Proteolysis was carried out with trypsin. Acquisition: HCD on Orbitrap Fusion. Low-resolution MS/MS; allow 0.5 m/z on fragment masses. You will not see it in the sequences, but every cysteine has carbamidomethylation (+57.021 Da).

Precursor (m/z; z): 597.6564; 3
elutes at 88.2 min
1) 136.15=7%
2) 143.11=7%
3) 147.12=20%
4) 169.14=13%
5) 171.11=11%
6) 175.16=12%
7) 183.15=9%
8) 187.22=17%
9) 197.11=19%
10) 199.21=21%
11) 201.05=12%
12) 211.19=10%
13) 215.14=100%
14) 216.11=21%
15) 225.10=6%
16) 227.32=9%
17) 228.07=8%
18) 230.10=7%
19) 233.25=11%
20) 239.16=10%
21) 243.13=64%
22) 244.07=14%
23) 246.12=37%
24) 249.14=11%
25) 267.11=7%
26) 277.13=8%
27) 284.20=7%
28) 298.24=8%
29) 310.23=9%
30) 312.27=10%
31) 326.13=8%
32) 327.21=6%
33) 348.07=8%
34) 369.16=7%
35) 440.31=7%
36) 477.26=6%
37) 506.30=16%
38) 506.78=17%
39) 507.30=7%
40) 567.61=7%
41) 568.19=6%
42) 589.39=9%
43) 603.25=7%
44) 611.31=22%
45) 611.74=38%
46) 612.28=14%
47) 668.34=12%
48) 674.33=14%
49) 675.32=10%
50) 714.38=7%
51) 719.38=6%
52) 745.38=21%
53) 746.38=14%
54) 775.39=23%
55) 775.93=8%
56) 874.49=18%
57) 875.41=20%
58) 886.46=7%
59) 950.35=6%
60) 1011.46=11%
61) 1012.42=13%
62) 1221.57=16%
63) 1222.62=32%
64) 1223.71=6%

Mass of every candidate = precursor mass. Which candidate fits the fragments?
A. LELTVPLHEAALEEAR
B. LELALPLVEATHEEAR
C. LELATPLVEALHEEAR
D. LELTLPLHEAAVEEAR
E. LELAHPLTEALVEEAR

Option D: LELTLPLHEAAVEEAR. b and y ions matched: 5 for A, 4 for B, 5 for C, 13 for D and 6 for E.

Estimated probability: 99%
Identified fragments: 175.16 y1, 215.14 a2, 225.10 b2-H2O, 243.13 b2, 246.12 y2, 506.30 y9++, 603.25 y5, 611.74 y11++, 668.34 y12++, 674.33 y6, 745.38 y7, 775.39 y14++, 874.49 y8, 1011.46 y9, 1221.57 y11